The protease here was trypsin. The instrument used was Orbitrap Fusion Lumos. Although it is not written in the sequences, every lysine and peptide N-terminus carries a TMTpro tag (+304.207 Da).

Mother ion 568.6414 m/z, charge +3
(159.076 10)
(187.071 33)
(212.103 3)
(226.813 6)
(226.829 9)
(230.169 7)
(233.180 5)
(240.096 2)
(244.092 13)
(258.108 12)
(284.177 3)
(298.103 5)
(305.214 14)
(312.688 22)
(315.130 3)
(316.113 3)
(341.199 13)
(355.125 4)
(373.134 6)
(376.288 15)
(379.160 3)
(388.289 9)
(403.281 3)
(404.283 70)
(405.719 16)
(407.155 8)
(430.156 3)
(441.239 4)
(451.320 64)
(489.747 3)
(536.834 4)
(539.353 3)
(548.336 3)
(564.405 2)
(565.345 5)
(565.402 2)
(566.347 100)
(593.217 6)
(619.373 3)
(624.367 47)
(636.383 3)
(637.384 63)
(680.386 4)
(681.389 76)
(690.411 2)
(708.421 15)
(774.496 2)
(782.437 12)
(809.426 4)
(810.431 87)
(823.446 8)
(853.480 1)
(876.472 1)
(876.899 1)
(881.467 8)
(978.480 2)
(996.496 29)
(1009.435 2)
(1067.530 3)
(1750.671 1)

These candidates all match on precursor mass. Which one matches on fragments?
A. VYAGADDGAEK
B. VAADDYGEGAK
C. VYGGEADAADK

VYGGEADAADK, listed as C. The counts of b and y ions that match are 6 for A, 4 for B and 12 for C.

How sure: 99%
Interpreted peaks: 159.076 = internal GE-CO, 187.071 = internal GE, 240.096 = internal GEA-H2O, 244.092 = internal GGE, 258.108 = internal GEA, 298.103 = internal EAD-H2O, 305.214 = cleaved tag, 315.130 = internal GGEA, 316.113 = internal EAD, 373.134 = internal GEAD, 376.288 = a1, 404.283 = b1, 407.155 = internal YGGE, 451.320 = y1, 539.353 = a2, 548.336 = y2-H2O, 566.347 = y2, 619.373 = y3-H2O, 624.367 = b3, 637.384 = y3, 681.389 = b4, 690.411 = y4-H2O, 708.421 = y4, 782.437 = a5, 810.431 = b5, 823.446 = y5, 876.472 = y6-H2O, 881.467 = b6, 978.480 = b7-H2O, 996.496 = b7, 1067.530 = b8